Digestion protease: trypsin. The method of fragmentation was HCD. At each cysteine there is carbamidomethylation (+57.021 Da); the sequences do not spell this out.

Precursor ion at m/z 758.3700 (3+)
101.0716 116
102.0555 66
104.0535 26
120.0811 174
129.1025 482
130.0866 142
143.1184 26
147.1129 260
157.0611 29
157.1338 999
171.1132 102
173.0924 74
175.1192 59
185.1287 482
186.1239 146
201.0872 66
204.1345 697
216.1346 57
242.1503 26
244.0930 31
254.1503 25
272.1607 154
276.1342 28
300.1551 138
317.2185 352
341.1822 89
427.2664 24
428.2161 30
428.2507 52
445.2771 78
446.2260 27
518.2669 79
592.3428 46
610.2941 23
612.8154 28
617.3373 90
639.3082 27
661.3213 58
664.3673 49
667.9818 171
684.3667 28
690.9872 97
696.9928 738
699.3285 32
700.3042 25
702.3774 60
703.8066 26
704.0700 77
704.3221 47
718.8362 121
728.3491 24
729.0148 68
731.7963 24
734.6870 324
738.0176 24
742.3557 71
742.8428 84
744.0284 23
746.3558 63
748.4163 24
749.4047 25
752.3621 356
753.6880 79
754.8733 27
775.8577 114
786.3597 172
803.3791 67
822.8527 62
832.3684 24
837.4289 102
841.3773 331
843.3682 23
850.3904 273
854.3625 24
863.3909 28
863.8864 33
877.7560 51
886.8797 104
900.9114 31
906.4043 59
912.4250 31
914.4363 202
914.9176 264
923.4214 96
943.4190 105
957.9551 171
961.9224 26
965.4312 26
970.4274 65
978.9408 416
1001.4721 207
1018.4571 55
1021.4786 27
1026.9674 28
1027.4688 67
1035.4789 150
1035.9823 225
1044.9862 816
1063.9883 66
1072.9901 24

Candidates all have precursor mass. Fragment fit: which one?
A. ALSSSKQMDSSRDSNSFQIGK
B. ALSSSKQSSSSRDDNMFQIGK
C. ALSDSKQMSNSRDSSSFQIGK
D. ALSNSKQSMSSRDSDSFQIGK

Choice B (ALSSSKQSSSSRDDNMFQIGK). b and y ions that find a matching peak: 20 for A, 26 for B, 14 for C and 15 for D.

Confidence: 0.99
What each peak is: 147.1129 (y1 +K); 204.1345 (y2 +G); 317.2185 (y3 +I); 445.2771 (y4 +Q); 592.3428 (y5 +F); 837.4289 (y7 +NM); 699.3285 (y12(2+)); 742.8428 (y13(2+) +S); 786.3597 (y14(2+) +S); 850.3904 (y15(2+) +Q); 914.4363 (y16(2+) +K); 957.9551 (y17(2+) +S); 1001.4721 (y18(2+) +S); 667.9818 (y18(3+)); 1044.9862 (y19(2+) +S); 696.9928 (y19(3+)); 734.6870 (y20(3+) +L); 185.1287 (b2 +AL); 272.1607 (b3 +S); 446.2260 (b5 +SS); 702.3774 (b7 +KQ); 661.3213 (b13(2+)); 718.8362 (b14(2+) +D); 775.8577 (b15(2+) +N); 841.3773 (b16(2+) +M); 914.9176 (b17(2+) +F); 978.9408 (b18(2+) +Q); 1035.4789 (b19(2+) +I); 1063.9883 (b20(2+) +G); 129.1025 (y1-H2O); 130.0866 (y1-NH3); 186.1239 (y2-H2O); 427.2664 (y4-H2O); 428.2507 (y4-NH3); 1035.9823 (y19-H2O(2+)); 254.1503 (b3-H2O); 341.1822 (b4-H2O); 428.2161 (b5-H2O); 684.3667 (b7-H2O); 832.3684 (b16-H2O(2+)); 906.4043 (b17-NH3(2+)); 970.4274 (b18-NH3(2+)); 1026.9674 (b19-NH3(2+)); 157.1338 (a2); 752.3621 (prec-H2O(3+)); 143.1184 (internal-IG-CO); 171.1132 (internal-IG); 216.1346 (internal-SK); 242.1503 (internal-QI); 276.1342 (internal-FQ); 101.0716 (imm Q); 104.0535 (imm M); 120.0811 (imm F); 1027.4688 (b19-NH3(2+)+i)